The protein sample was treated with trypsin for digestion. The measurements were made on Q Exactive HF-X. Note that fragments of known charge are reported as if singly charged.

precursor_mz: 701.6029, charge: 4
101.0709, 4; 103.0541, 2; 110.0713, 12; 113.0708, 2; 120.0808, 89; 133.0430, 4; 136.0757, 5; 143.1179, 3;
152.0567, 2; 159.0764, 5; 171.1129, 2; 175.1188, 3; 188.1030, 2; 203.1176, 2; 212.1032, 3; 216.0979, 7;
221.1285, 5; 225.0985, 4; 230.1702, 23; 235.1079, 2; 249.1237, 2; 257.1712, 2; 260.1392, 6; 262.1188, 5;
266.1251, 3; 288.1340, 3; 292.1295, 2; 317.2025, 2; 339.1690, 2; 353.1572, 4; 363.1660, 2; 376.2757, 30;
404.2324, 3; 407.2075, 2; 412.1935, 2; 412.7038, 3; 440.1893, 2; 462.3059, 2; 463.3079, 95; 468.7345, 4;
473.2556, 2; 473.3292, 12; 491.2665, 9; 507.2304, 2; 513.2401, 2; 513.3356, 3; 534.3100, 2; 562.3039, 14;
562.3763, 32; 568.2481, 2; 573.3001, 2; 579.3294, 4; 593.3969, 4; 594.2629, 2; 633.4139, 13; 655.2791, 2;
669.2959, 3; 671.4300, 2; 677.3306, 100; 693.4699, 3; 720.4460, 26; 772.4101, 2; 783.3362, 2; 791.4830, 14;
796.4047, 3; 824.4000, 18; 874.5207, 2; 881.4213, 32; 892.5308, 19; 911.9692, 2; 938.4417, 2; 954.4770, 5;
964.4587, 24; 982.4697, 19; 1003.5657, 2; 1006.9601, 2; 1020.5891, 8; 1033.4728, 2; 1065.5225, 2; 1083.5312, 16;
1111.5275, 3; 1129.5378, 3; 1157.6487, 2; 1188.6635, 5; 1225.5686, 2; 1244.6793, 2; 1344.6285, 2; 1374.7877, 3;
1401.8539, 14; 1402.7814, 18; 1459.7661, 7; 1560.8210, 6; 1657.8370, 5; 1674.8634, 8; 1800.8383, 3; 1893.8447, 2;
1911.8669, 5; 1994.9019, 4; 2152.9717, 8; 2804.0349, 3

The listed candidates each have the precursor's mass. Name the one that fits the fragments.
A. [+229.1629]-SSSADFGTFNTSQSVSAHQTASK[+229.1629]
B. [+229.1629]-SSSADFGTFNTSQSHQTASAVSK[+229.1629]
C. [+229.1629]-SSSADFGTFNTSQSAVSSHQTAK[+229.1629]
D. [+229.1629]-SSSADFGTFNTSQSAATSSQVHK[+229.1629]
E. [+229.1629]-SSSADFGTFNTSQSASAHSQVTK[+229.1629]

The answer is [+229.1629]-SSSADFGTFNTSQSHQTASAVSK[+229.1629], option B.

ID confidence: very strong
Matched peaks: 101.0709 -> imm Q; 110.0713 -> imm H; 120.0808 -> imm F; 143.1179 -> int. AV-28; 159.0764 -> int. SA; 171.1129 -> int. AV; 188.1030 -> int. NT-28; 216.0979 -> int. NT; 221.1285 -> int. TF-28; 225.0985 -> int. SH; 230.1702 -> intact tag; 249.1237 -> int. TF; 262.1188 -> int. FN; 266.1251 -> int. HQ; 317.2025 -> b1; 353.1572 -> int. QSH; 363.1660 -> int. TFN; 376.2757 -> y1; 404.2324 -> b2; 440.1893 -> int. SQSH; 463.3079 -> y2; 473.2556 -> b3-18; 491.2665 -> b3; 534.3100 -> a4; 562.3039 -> b4; 562.3763 -> y3; 579.3294 -> y9^2+; 633.4139 -> y4; 677.3306 -> b5; 720.4460 -> y5; 791.4830 -> y6; 796.4047 -> a6; 824.4000 -> b6; 874.5207 -> y7-18; 881.4213 -> b7; 892.5308 -> y7; 954.4770 -> a8; 964.4587 -> b8-18; 982.4697 -> b8; 1003.5657 -> y8-17; 1006.9601 -> b17^2+; 1020.5891 -> y8; 1033.4728 -> b18-18^2+; 1111.5275 -> b9-18; 1129.5378 -> b9; 1157.6487 -> y9; 1225.5686 -> b10-18; 1244.6793 -> y10; 1344.6285 -> b11; 1459.7661 -> y12; 1560.8210 -> y13; 1657.8370 -> y14-17; 1674.8634 -> y14; 1893.8447 -> b16-18; 1911.8669 -> b16; 1994.9019 -> b17-18; 2152.9717 -> b19-18